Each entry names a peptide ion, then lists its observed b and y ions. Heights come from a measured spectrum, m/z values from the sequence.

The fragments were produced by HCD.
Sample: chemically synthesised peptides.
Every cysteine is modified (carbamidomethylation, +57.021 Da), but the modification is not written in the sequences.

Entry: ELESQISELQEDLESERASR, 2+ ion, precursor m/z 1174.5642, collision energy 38
[175.119, 58] <y1>
[243.134, 56] <b2>
[262.151, 18] <y2>
[333.188, 54] <y3>
[372.177, 43] <b3>
[459.209, 23] <b4>
[489.289, 29] <y4>
[587.267, 32] <b5>
[618.332, 6] <y5>
[660.313, 5] <y11²⁺>
[700.351, 26] <b6>
[705.364, 34] <y6>
[716.855, 33] <y12²⁺>
[781.376, 6] <y13²⁺>
[787.383, 7] <b7>
[824.892, 15] <y14²⁺>
[834.406, 8] <y7>
[881.434, 8] <y15²⁺>
[916.426, 8] <b8>
[947.490, 100] <y8>
[988.980, 51] <y17²⁺>
[1053.501, 18] <y18²⁺>
[1062.517, 20] <y9>
[1110.043, 17] <y19²⁺>
[1157.568, 28] <b10>

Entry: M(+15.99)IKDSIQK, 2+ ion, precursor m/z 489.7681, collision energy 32
[147.113, 75] <y1>
[261.127, 27] <b2>
[275.171, 38] <y2>
[416.250, 19] <y7²⁺>
[504.249, 21] <b4>
[590.314, 62] <y5>
[591.281, 30] <b5>
[704.365, 61] <b6>
[718.409, 100] <y6>

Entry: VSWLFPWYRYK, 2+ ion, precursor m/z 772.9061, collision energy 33
[187.108, 2] <b2>
[373.187, 16] <b3>
[456.740, 8] <y6²⁺>
[466.277, 3] <y3>
[486.271, 8] <b4>
[530.274, 7] <y7²⁺>
[629.341, 3] <y4>
[633.340, 1] <b5>
[679.856, 3] <y9²⁺>
[723.372, 3] <y10²⁺>
[815.420, 5] <y5>
[912.473, 100] <y6>
[1059.541, 43] <y7>
[1172.625, 15] <y8>
[1358.704, 3] <y9>
[1445.736, 1] <y10>

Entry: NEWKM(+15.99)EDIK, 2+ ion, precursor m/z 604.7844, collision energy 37
[147.113, 82] <y1>
[244.093, 46] <b2>
[260.197, 100] <y2>
[375.224, 10] <y3>
[430.172, 23] <b3>
[483.242, 7] <y7²⁺>
[504.266, 11] <y4>
[547.763, 1] <y8²⁺>
[558.267, 3] <b4>
[651.302, 20] <y5>
[705.302, 3] <b5>
[779.397, 16] <y6>
[834.345, 2] <b6>
[949.372, 9] <b7>
[965.476, 11] <y7>

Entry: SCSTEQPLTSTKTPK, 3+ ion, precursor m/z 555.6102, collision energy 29
[147.113, 4] <y1>
[244.166, 19] <y2>
[248.070, 52] <b2>
[331.198, 1] <y6²⁺>
[335.102, 5] <b3>
[345.213, 9] <y3>
[381.721, 5] <y7²⁺>
[436.150, 1] <b4>
[473.308, 2] <y4>
[486.790, 36] <y9²⁺>
[550.819, 8] <y10²⁺>
[565.192, 7] <b5>
[574.356, 5] <y5>
[615.340, 14] <y11²⁺>
[661.388, 21] <y6>
[665.864, 21] <y12²⁺>
[693.251, 17] <b6>
[709.380, 100] <y13²⁺>
[762.436, 54] <y7>
[789.396, 3] <y14²⁺>
[790.304, 3] <b7>
[875.520, 11] <y8>
[972.572, 81] <y9>
[1100.631, 5] <y10>
[1229.674, 3] <y11>